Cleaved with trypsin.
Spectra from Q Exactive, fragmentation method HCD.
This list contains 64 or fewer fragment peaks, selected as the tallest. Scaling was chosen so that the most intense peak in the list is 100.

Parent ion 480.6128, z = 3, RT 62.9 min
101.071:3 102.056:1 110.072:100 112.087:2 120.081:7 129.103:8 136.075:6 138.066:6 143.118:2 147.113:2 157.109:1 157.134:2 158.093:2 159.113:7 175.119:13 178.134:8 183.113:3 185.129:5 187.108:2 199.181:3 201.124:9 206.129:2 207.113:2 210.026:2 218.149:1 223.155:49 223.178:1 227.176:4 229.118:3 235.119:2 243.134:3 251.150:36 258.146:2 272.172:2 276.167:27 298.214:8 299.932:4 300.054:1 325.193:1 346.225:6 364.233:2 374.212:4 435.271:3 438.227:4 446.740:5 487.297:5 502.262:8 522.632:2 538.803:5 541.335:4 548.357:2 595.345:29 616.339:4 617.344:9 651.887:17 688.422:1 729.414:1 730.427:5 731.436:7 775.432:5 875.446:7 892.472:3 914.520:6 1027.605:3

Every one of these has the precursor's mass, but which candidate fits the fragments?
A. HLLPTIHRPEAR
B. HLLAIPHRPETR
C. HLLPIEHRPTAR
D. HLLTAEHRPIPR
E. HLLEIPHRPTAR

B, that is, HLLAIPHRPETR.

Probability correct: 99%
Ions assigned: {"y1": 175.119, "y2": 276.167, "y4": 502.262, "y7": 892.472, "y7++": 446.740, "y9++": 538.803, "y10++": 595.345, "y11++": 651.887, "b2": 251.150, "b3": 364.233, "b4": 435.271, "b5": 548.357, "y1-H2O": 157.109, "y1-NH3": 158.093, "y7-NH3": 875.446, "y7-NH3++": 438.227, "b3-H2O": 346.225, "a2": 223.155, "int(LA-CO)": 157.134, "int(LA)": 185.129, "int(LL-CO)": 199.181, "int(LL)": 227.176, "int(PH)": 235.119, "int(LLA)": 298.214, "immonium E": 102.056, "immonium H": 110.072, "immonium R-NH3": 112.087}